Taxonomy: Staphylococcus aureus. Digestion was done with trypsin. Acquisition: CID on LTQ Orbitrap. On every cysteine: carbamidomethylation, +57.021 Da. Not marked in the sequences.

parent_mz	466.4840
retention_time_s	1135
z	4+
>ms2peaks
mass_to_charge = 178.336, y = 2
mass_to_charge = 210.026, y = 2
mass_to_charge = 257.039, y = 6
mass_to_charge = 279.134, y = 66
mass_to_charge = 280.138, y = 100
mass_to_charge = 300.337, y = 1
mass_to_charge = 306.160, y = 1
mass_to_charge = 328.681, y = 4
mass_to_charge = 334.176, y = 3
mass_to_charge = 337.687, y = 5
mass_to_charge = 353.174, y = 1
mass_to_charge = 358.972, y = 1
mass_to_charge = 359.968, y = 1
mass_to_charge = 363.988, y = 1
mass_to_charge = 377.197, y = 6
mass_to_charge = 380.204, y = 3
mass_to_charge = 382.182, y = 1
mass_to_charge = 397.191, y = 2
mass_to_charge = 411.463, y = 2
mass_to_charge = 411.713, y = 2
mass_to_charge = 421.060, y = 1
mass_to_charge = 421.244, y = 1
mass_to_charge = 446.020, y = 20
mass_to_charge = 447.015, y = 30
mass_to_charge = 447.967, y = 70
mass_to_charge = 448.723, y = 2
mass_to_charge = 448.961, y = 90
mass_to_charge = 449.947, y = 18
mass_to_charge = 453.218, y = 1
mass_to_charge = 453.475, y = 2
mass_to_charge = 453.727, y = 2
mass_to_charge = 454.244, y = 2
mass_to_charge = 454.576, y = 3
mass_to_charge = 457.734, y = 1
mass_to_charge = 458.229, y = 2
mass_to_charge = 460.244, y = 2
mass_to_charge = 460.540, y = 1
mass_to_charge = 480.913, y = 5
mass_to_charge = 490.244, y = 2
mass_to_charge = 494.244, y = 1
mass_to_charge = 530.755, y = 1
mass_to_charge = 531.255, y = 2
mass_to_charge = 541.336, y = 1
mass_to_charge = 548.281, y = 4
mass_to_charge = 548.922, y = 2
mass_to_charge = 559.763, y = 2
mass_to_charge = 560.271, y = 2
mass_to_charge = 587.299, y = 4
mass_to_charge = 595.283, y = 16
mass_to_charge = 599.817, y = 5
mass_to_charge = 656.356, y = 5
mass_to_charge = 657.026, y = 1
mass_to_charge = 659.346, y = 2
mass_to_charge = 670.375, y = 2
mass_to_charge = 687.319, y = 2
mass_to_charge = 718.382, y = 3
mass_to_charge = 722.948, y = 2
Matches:
1. AMHKPHETWAPSLAMR	good
Calculated monoisotopic mass: 1861.9080 Da
Precursor error: -0.6 ppm
Bond coverage: 6 of 15
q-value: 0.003
Protein: Epimerase family protein SAV0769 (SAV0769, Q99VK8)
Residues: 242-257
Observed mass: 1861.907 Da
Residues the ladder does not order: M2-W9, P11-S12, M15-R16
Matched peaks: y2 +MR (306.160) | y3 +A (377.197) | y6^2+ +PSL (337.687) | y15^4+ (448.723) | b9^2+ (559.763) | b10^2+ +A (595.283) | b10^3+ (397.191) | b12^2+ +PS (687.319) | y6-H2O (656.356) | y6-H2O^2+ (328.681) | y8-NH3^2+ (457.734)